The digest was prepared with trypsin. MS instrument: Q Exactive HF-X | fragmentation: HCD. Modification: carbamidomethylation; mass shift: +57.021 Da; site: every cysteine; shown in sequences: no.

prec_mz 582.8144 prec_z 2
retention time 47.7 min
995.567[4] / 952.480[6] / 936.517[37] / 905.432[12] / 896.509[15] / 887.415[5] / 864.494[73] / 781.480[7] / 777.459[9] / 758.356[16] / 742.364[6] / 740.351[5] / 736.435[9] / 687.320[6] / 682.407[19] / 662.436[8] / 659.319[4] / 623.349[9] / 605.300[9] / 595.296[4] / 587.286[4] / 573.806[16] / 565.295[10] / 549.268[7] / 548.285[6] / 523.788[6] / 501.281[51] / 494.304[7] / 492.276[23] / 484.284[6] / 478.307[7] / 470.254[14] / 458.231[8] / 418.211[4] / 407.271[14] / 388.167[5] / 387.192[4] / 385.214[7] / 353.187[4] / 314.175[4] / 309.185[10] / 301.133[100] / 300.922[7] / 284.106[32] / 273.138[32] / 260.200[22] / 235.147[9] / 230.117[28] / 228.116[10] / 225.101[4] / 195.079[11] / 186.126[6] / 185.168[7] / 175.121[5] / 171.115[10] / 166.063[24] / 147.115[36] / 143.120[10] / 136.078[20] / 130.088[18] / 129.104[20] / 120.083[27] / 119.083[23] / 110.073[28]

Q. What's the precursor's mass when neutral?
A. Applying (m/z − 1.00728) × 2 yields 1163.614 Da.

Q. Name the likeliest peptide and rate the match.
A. YHSDLAAFLK - 99%

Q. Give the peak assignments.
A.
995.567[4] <?> / 952.480[6] <?> / 936.517[37] <?> / 905.432[12] <b8+> / 896.509[15] <?> / 887.415[5] <b8-H2O+> / 864.494[73] <y8+> / 781.480[7] <?> / 777.459[9] <y7+> / 758.356[16] <b7+> / 742.364[6] <?> / 740.351[5] <b7-H2O+> / 736.435[9] <?> / 687.320[6] <b6+> / 682.407[19] <?> / 662.436[8] <y6+> / 659.319[4] <?> / 623.349[9] <?> / 605.300[9] <?> / 595.296[4] <?> / 587.286[4] <?> / 573.806[16] <precursor-H2O++> / 565.295[10] <?> / 549.268[7] <?> / 548.285[6] <?> / 523.788[6] <?> / 501.281[51] <y9++> / 494.304[7] <?> / 492.276[23] <y9-H2O++> / 484.284[6] <?> / 478.307[7] <y4+> / 470.254[14] <?> / 458.231[8] <?> / 418.211[4] <?> / 407.271[14] <y3+> / 388.167[5] <b3+> / 387.192[4] <SDLA internal> / 385.214[7] <?> / 353.187[4] <?> / 314.175[4] <?> / 309.185[10] <?> / 301.133[100] <b2+> / 300.922[7] <?> / 284.106[32] <?> / 273.138[32] <a2+> / 260.200[22] <y2+> / 235.147[9] <?> / 230.117[28] <?> / 228.116[10] <?> / 225.101[4] <HS internal> / 195.079[11] <?> / 186.126[6] <?> / 185.168[7] <?> / 175.121[5] <?> / 171.115[10] <?> / 166.063[24] <?> / 147.115[36] <y1+> / 143.120[10] <?> / 136.078[20] <imm. Y> / 130.088[18] <y1-NH3+> / 129.104[20] <y1-H2O+> / 120.083[27] <imm. F> / 119.083[23] <?> / 110.073[28] <imm. H>
Probable second peptide in the scan: GLVDVVIGTHR (2+, m/z 583.35): b2+ = 171.115 | y1+ = 175.121 | b4+ = 385.214 | y4+ = 470.254 | b5+ = 484.284 | y6+ = 682.407 | y7+ = 781.480 | y8+ = 896.509